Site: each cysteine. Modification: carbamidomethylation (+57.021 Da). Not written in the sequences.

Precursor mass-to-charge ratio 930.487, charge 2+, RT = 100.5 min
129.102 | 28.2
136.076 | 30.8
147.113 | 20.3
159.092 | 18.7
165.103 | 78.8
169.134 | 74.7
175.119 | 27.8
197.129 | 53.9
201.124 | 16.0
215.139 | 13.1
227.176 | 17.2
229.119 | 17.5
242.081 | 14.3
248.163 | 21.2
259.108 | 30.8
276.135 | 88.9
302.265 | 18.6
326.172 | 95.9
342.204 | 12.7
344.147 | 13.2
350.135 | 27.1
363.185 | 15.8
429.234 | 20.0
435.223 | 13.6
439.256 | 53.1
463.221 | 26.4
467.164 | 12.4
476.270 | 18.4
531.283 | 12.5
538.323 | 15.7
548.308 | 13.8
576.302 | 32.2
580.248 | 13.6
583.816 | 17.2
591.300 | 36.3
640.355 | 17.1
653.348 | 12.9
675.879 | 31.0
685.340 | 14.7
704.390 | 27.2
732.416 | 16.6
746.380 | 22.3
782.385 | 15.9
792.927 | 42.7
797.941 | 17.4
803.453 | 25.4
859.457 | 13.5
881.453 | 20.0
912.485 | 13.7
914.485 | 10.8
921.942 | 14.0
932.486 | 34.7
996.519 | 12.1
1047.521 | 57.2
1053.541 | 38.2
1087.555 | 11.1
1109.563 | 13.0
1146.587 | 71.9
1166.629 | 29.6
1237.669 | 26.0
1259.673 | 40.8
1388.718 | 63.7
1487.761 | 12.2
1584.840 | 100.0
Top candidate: FQPVEIVDEVIDLDTK
Match confidence: 99%
Elemental formula: C84H134N18O29 | Bonds covered: 13 of 15 | Source protein: serine--tRNA ligase (Esi_0243_0011, D7FT02) | Location: 23-38 | Order taken from the database: F1-Q2, P3-V4
Fragment ions:
147.113,y1 +K
248.163,y2 +T
363.185,y3 +D
476.270,y4 +L
591.300,y5 +D
704.390,y6 +I
803.453,y7 +V
932.486,y8 +E
1047.521,y9 +D
1146.587,y10 +V
1259.673,y11 +I
1388.718,y12 +E
1584.840,y14 +PV
792.927,y14²⁺
276.135,b2 +FQ
129.102,y1-H2O
914.485,y8-H2O
259.108,b2-NH3
326.172,int(PVE)
342.204,int(VEI)
344.147,int(VDE)
439.256,int(PVEI)
538.323,int(PVEIV)
653.348,int(PVEIVD)

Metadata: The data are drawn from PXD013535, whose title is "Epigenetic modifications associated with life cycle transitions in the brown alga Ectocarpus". Taxon: Ectocarpus siliculosus. Conditions of this sample: strain: Ec32; material: histones from isolated nuclei; extract: acid-extracted histones, SDS-PAGE gel band, protease digest. The digestion used trypsin. The peptide ions were fragmented by HCD; the mass spectrometer was Q Exactive HF-X.